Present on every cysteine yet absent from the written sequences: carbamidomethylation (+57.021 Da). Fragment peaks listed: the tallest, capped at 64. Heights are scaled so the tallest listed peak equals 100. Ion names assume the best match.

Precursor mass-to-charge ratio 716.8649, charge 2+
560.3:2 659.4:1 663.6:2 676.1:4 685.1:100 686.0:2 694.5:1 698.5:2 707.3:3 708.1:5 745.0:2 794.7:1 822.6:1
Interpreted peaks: no ion series assigned
Peptide call: no peptide assigned
Observed mass: 1431.715 Da

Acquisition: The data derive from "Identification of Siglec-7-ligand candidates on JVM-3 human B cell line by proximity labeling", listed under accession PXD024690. Sample from Homo sapiens. The sample: strain: JVM-3; material: cells; treatment: Siglec-7(R124A)-Fc binding-deficient control bait; extract: streptavidin pull-down of proximity-biotinylated proteins. Digestion protease: trypsin. Spectra were acquired by CID fragmentation; the instrument was LTQ Orbitrap Elite. The fragment scans are low resolution (about ±0.5 m/z).